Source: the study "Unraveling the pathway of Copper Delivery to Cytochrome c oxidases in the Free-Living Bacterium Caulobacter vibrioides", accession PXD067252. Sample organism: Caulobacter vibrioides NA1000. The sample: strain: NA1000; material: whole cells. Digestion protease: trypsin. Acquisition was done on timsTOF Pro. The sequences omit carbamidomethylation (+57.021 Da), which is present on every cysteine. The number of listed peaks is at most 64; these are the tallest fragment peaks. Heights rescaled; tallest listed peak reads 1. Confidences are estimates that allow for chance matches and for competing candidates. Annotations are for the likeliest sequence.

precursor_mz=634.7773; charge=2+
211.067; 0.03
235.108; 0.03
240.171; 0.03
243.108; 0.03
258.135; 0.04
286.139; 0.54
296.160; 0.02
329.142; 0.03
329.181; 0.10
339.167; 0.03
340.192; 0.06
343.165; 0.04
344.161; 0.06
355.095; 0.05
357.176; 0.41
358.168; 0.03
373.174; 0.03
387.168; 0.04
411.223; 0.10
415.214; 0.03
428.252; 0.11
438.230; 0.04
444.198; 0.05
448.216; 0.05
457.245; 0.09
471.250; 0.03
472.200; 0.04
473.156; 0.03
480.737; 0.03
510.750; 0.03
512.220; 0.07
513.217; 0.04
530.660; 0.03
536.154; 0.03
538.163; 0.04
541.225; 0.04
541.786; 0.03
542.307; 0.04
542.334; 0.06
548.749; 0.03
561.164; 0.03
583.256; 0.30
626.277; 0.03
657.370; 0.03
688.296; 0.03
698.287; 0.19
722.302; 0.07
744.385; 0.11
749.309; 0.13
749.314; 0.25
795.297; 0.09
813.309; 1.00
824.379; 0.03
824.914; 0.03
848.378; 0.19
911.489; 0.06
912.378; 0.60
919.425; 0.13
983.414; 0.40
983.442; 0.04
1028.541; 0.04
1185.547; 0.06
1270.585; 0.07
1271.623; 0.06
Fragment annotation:
512.220 y4
583.256 y5 +A
698.287 y6 +D
813.309 y7 +D
912.378 y8 +V
983.414 y9 +A
548.749 y10++ +I
286.139 b3 +GDI
357.176 b4 +A
749.314 y7-CH4SO
795.297 y7-H2O
848.378 y8-CH4SO
339.167 b4-H2O
438.230 b5-H2O
329.181 a4
Proposed peptide: GDIAVDDASM[Oxidation]MK, toss-up; alternatively GDIAVDDASMM[Oxidation]K, toss-up
The peaks do not settle the modification site.
From protein: NADH-quinone oxidoreductase subunit K (nuoK, B8GWU1)
Protein's organism: Caulobacter vibrioides